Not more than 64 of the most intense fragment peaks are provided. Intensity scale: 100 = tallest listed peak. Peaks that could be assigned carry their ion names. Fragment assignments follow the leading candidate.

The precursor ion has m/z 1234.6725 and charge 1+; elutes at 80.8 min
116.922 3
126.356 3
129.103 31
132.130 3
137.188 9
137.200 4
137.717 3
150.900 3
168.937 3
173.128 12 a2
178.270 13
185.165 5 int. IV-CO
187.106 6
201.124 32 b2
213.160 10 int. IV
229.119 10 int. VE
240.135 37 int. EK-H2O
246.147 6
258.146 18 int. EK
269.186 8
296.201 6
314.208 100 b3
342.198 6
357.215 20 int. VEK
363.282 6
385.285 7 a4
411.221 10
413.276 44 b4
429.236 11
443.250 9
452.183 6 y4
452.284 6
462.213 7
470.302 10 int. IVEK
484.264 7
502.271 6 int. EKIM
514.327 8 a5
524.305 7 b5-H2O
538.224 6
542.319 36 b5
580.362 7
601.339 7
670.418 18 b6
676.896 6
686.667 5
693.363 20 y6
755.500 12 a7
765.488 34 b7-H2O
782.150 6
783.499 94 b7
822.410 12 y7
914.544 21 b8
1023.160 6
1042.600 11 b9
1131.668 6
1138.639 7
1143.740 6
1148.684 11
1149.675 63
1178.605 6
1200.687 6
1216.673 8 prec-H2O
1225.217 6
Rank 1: SLIVEKIMQSS (prob. 0.99)
Chemical formula: C53H95N13O18S | Precursor mass error: +1.1 ppm | Share of listed intensity explained: 66% | Protein match: 60 kDa heat shock protein, mitochondrial (HSPD1, P10809) | Position in protein: 488-498 | Taxon: Homo sapiens | Neutral mass: 1233.665 Da

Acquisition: The sample is from Homo sapiens. Sample conditions: clinical group: acute myeloid leukemia; extract: HLA-bound peptides (immunoprecipitation). Peptides analyzed as is, no protease digest. Dissociation method: HCD.